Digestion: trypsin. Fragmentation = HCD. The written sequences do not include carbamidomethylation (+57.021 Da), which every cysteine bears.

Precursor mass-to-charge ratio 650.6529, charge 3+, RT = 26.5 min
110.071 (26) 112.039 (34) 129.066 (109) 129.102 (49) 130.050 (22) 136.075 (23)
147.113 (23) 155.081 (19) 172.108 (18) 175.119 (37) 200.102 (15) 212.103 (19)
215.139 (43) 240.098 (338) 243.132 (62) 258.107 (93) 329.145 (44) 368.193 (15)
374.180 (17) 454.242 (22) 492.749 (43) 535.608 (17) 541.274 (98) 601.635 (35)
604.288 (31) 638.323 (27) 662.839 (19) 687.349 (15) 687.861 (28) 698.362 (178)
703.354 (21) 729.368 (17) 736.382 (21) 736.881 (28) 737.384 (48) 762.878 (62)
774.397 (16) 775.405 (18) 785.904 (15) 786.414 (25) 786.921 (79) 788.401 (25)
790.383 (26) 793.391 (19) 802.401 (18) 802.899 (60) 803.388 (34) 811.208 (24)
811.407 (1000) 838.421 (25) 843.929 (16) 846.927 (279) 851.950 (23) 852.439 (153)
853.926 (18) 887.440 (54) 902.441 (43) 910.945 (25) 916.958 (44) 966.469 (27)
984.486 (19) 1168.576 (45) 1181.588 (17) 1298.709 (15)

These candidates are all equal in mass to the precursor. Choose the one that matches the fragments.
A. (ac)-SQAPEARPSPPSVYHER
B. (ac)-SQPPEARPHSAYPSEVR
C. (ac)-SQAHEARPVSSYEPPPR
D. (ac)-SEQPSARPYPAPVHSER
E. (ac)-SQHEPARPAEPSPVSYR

(ac)-SQAPEARPSPPSVYHER, labeled A. Matches among the b and y ions: 18 for A, 5 for B, 7 for C, 3 for D and 5 for E.

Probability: 0.99
Marked peaks: y1 175.119 | y4 604.288 | y5 703.354 | y6 790.383 | y7 887.440 | y8 984.486 | y8 2+ 492.749 | y10 1168.576 | y11 2+ 662.839 | y12 2+ 698.362 | y13 2+ 762.878 | y14 2+ 811.407 | y14 3+ 541.274 | y15 2+ 846.927 | y16 2+ 910.945 | b1 130.050 | b2 258.107 | b3 329.145 | b9 966.469 | y14-H2O 2+ 802.401 | y14-NH3 2+ 802.899 | y15-NH3 2+ 838.421 | y16-NH3 2+ 902.441 | b2-H2O 240.098 | internal QA-CO 172.108 | internal QA 200.102 | internal PEAR 454.242 | internal PEARPS 638.323 | immonium H 110.071 | immonium Y 136.075